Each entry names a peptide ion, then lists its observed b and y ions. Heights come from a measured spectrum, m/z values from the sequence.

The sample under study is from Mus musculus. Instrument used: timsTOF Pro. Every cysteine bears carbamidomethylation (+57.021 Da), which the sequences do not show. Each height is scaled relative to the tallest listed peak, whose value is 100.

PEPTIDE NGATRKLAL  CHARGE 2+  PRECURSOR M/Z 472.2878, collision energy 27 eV
```
316.223;35% "y3"
344.156;31% "b4"
444.318;36% "y4"
500.258;46% "b5"
600.419;28% "y5"
628.353;72% "b6"
701.467;100% "y6"
741.437;79% "b7"
772.504;52% "y7"
812.474;18% "b8"
829.525;51% "y8"
```

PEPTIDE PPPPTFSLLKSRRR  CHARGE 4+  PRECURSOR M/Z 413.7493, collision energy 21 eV
```
351.728;21% "y5++"
408.270;72% "y6++"
464.812;52% "y7++"
490.266;59% "b5"
508.328;100% "y8++"
581.862;52% "y9++"
632.386;20% "y10++"
637.334;24% "b6"
680.912;33% "y11++"
724.366;28% "b7"
729.439;11% "y12++"
837.451;16% "b8"
```

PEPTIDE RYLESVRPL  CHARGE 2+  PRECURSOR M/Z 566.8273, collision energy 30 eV
```
433.256;100% "b3"
484.324;40% "y4"
562.298;61% "b4"
571.356;50% "y5"
649.330;41% "b5"
700.399;83% "y6"
748.399;51% "b6"
813.483;50% "y7"
976.546;39% "y8"
```

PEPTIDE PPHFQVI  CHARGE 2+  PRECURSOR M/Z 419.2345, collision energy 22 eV
```
332.172;23% "b3"
359.229;19% "y3"
479.240;30% "b4"
607.299;100% "b5"
643.356;14% "y5"
706.367;38% "b6"
740.409;17% "y6"
```

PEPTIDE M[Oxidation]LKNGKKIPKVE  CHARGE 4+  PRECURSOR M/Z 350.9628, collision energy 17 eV
```
344.694;37% "b6++"
357.231;27% "y6++"
375.224;30% "y3"
389.222;17% "b3"
408.742;49% "b7++"
421.279;17% "y7++"
449.790;28% "y8++"
465.284;10% "b8++"
472.277;100% "y4"
503.265;20% "b4"
506.811;12% "y9++"
513.810;19% "b9++"
570.859;31% "y10++"
577.858;19% "b10++"
585.361;24% "y5"
688.381;8% "b6"
713.456;24% "y6"
816.476;13% "b7"
929.560;10% "b8"
```

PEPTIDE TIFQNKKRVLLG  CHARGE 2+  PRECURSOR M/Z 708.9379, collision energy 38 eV
```
362.207;100% "b3"
557.377;21% "y5"
685.472;20% "y6"
813.567;34% "y7"
927.610;43% "y8"
1055.668;30% "y9"
```

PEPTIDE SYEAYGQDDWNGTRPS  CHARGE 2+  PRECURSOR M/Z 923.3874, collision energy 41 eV
```
359.204;33% "y3"
380.145;77% "b3"
451.182;100% "b4"
460.251;22% "y4"
517.273;45% "y5"
614.246;75% "b5"
631.316;34% "y6"
671.267;27% "b6"
799.326;5% "b7"
817.395;32% "y7"
914.353;18% "b8"
932.422;37% "y8"
1029.380;12% "b9"
1047.449;4% "y9"
```

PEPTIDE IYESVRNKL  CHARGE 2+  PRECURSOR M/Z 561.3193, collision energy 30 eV
```
493.229;92% "b4"
530.341;78% "y4"
629.409;45% "y5"
716.441;100% "y6"
845.484;83% "y7"
862.442;53% "b7"
990.537;36% "b8"
1008.547;74% "y8"
```

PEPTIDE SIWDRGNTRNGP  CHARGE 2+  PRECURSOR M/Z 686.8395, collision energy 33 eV
```
387.203;48% "b3"
443.236;27% "y4"
544.284;52% "y5"
658.327;45% "y6"
658.331;36% "b5"
715.348;100% "y7"
715.352;21% "b6"
829.395;51% "b7"
```

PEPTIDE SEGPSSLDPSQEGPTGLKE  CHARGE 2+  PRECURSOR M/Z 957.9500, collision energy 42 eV
```
446.261;11% "y4"
458.188;100% "b5"
545.220;42% "b6"
644.361;51% "y6"
658.304;40% "b7"
701.383;79% "y7"
773.331;10% "b8"
830.425;82% "y8"
958.484;10% "y9"
```

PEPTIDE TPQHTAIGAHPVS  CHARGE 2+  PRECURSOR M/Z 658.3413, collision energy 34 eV
```
302.171;85% "y3"
327.166;39% "b3"
439.230;54% "y4"
464.225;81% "b4"
565.273;66% "b5"
567.289;50% "y6"
636.310;35% "b6"
680.373;51% "y7"
749.394;53% "b7"
751.410;44% "y8"
806.416;25% "b8"
852.457;100% "y9"
877.453;94% "b9"
989.516;63% "y10"
1014.512;28% "b10"
```